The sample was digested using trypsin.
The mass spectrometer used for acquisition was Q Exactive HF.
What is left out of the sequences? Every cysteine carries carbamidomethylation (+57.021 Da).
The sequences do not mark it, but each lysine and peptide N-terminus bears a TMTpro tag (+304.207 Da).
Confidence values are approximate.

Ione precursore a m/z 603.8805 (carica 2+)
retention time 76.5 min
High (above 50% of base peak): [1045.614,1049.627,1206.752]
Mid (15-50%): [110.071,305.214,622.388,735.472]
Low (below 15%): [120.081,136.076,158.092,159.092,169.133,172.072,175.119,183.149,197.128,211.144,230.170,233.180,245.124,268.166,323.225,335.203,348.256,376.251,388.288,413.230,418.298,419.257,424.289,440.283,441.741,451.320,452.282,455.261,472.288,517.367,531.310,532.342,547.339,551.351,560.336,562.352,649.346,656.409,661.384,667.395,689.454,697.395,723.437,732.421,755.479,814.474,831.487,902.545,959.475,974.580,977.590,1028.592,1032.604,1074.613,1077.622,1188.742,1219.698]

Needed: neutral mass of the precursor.
It is 1205.746 Da, since (m/z − 1.00728) × 2 gives that value.

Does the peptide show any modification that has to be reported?
No, none.

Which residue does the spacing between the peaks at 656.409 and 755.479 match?
A gap of 99.070 fits valine (V), residue mass 99.068.

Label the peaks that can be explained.
y1 (175.12), y4 (472.29), y6 (656.41), y7 (755.48), b1 (452.28), b2 (551.35), b3 (622.39), b4 (735.47), y1-NH3 (158.09), y2-NH3 (245.12), y4-NH3 (455.26), a1 (424.29), p (1206.75), imm(F) (120.08), tag ion (305.21)

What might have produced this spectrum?
#1 FVALPLSR (confidence 99%)